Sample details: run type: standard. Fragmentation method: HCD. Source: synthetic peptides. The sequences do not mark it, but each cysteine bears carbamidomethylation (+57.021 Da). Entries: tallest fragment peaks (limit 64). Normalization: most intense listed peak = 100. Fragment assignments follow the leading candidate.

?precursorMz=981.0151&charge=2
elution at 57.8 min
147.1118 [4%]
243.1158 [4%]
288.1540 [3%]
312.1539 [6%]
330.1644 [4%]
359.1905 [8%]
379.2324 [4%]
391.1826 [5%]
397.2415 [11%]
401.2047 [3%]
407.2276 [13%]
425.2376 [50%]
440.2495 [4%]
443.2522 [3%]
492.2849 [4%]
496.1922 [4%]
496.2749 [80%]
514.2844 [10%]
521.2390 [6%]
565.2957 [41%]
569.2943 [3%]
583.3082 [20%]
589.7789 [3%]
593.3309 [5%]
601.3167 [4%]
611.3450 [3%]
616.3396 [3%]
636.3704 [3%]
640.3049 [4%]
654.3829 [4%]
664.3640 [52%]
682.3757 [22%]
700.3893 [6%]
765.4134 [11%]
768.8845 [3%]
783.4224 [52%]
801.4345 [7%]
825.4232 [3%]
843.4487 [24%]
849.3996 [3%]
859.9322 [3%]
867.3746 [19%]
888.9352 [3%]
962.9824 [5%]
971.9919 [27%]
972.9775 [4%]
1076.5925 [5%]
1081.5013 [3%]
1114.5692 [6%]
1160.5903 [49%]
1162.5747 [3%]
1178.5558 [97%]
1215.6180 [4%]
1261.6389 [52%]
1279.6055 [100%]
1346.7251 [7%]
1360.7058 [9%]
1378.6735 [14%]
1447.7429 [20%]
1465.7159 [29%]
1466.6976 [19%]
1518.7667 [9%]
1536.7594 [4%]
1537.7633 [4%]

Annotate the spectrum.
147.1118: y1 +K
521.2390: y4 +MDQ
849.3996: y7 +SQL
1160.5903: y10 +PTL
1261.6389: y11 +T
1360.7058: y12 +V
1447.7429: y13 +S
1518.7667: y14 +A
330.1644: b3 +ELS
443.2522: b4 +L
514.2844: b5 +A
601.3167: b6 +S
700.3893: b7 +V
801.4345: b8 +T
312.1539: b3-H2O
425.2376: b4-H2O
496.2749: b5-H2O
583.3082: b6-H2O
682.3757: b7-H2O
783.4224: b8-H2O
971.9919: precursor-H2O²⁺
288.1540: internal-SVT
359.1905: internal-SLAS

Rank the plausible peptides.
ELSLASVTPTLSQLMDQK 99%

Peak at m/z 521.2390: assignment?
The peak at m/z 521.2390 is the ion y4, which here means the last 4 residues (MDQK), charge 1+.